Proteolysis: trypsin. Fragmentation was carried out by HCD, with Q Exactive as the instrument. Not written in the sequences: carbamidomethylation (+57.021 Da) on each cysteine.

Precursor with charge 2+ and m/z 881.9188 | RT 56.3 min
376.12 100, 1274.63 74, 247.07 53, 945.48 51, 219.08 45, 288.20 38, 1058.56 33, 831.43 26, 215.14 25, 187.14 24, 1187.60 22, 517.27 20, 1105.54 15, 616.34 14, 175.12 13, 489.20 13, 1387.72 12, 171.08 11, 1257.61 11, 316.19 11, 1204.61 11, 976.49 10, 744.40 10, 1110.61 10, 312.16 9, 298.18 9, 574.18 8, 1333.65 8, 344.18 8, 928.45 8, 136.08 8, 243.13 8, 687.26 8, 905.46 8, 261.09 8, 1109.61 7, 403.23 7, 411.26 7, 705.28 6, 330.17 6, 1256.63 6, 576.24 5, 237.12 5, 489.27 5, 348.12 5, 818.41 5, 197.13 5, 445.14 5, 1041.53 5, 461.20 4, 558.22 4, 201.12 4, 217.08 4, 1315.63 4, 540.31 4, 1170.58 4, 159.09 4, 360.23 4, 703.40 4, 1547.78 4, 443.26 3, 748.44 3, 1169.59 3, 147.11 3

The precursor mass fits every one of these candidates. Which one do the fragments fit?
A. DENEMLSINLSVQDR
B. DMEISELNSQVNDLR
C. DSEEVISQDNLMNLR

Choice B (DMEISELNSQVNDLR). Matched b and y ions: 3 for A, 17 for B and 2 for C.

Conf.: 99%
Explained peaks: {"y1": 175.12, "IS internal": 201.12, "EI-CO internal": 215.14, "SE internal": 217.08, "a2": 219.08, "EI internal": 243.13, "b2": 247.07, "ME internal": 261.09, "y2": 288.20, "EIS-H2O internal": 312.16, "EIS internal": 330.17, "a3": 348.12, "b3": 376.12, "y3": 403.23, "a4": 461.20, "b4": 489.20, "y4": 517.27, "b5-H2O": 558.22, "b5": 576.24, "y5": 616.34, "b6": 705.28, "y6": 744.40, "y7": 831.43, "y8-NH3": 928.45, "y8": 945.48, "y9-NH3": 1041.53, "y9": 1058.56, "y10-H2O": 1169.59, "y10-NH3": 1170.58, "y10": 1187.60, "y11-H2O": 1256.63, "y11-NH3": 1257.61, "y11": 1274.63, "y12": 1387.72}